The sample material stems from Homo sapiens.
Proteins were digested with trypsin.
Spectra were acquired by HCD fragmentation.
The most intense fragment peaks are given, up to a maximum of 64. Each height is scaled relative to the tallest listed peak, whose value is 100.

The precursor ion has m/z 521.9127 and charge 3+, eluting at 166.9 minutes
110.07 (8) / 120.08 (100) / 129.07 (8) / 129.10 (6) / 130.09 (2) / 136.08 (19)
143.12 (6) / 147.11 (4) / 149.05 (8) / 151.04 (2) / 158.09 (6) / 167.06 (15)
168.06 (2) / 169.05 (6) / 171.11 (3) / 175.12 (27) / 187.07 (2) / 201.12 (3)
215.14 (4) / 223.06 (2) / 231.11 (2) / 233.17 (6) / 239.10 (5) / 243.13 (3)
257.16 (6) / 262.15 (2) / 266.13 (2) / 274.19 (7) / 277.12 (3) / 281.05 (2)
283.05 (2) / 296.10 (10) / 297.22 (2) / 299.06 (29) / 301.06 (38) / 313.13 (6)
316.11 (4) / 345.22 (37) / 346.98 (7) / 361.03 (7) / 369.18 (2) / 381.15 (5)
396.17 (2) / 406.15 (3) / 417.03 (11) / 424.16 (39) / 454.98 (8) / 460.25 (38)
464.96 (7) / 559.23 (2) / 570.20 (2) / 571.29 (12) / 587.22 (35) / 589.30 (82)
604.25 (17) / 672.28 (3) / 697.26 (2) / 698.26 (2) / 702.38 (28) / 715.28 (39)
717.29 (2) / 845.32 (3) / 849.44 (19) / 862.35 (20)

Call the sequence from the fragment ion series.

The precursor at m/z 521.9127, charge 3+, has a neutral mass of 1562.716 Da.

y fragments, read from the C-terminus, starting with one water and one proton (19.018):
y1 175.12: +156.10 = R
y2 274.19: +99.07 = V
y3 345.22: +71.03 = A
y4 460.25: +115.03 = D
y5 589.30: +129.05 = E
y6 702.38: +113.08 = L/I
y7 849.44: +147.06 = F
Difference between MH+ and the last y ion: 714.28 = residues left unassigned

Starting from a proton (1.007), the b series reads from the N-terminus:
b(n) 296.10: +295.09 = residues left unassigned
b(n) 424.16: +128.06 = Q
b(n) 587.22: +163.06 = Y
b(n) 715.28: +128.06 = Q
b(n) 862.35: +147.07 = F

So far the sequence reads <gap 295.09>QYQFLEDAVR, with masses in place of the unread parts. I and L are not distinguished.

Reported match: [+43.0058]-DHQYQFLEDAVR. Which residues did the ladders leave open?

- [+43.0058]-DH: calculated 295.092, observed 295.09
Its calculated mass is 1562.711 Da, and the precursor gives 1562.716.

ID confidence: 0.99
Matched peaks: [(110.07, "H immonium"), (120.08, "F immonium"), (136.08, "Y immonium"), (143.12, "internal-AV-CO"), (158.09, "y1-NH3"), (171.11, "internal-AV"), (175.12, "y1"), (187.07, "internal-DA"), (215.14, "internal-LE-CO"), (243.13, "internal-LE"), (257.16, "y2-NH3"), (266.13, "internal-HQ"), (274.19, "y2"), (296.10, "b2"), (316.11, "internal-EDA"), (345.22, "y3"), (396.17, "a3"), (406.15, "b3-H2O"), (424.16, "b3"), (460.25, "y4"), (559.23, "a4"), (570.20, "b4-NH3"), (571.29, "y5-H2O"), (587.22, "b4"), (589.30, "y5"), (697.26, "b5-H2O"), (698.26, "b5-NH3"), (702.38, "y6"), (715.28, "b5"), (845.32, "b6-NH3"), (849.44, "y7"), (862.35, "b6")]